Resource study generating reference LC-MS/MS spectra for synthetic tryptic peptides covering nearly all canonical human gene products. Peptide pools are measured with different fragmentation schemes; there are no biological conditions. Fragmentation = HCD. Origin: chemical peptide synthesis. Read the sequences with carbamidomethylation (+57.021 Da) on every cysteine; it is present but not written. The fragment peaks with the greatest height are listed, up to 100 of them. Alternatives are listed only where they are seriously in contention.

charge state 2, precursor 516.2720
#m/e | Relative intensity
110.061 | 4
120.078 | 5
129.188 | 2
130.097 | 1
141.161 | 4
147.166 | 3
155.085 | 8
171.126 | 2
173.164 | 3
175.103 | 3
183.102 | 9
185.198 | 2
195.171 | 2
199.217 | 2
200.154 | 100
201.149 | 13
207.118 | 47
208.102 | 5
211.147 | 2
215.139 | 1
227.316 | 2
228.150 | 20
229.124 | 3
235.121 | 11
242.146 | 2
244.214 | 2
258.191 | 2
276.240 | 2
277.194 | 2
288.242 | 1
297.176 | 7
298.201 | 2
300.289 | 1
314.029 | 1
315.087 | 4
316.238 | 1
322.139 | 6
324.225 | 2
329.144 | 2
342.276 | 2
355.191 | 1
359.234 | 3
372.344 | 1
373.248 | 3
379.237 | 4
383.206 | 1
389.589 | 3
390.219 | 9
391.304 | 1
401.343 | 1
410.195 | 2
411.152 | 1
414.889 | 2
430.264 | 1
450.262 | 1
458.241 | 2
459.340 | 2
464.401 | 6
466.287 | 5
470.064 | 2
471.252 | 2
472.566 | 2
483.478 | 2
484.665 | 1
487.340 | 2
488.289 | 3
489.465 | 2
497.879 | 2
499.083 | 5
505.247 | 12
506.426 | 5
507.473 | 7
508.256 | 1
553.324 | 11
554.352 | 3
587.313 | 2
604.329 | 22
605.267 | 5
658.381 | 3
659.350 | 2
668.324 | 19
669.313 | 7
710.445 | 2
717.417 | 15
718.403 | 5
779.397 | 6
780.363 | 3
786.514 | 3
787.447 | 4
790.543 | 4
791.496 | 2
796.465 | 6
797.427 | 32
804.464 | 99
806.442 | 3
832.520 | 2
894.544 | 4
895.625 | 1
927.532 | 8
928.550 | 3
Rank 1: NISIVDNEK (weak, 60%)
Matched peaks: no ion series assigned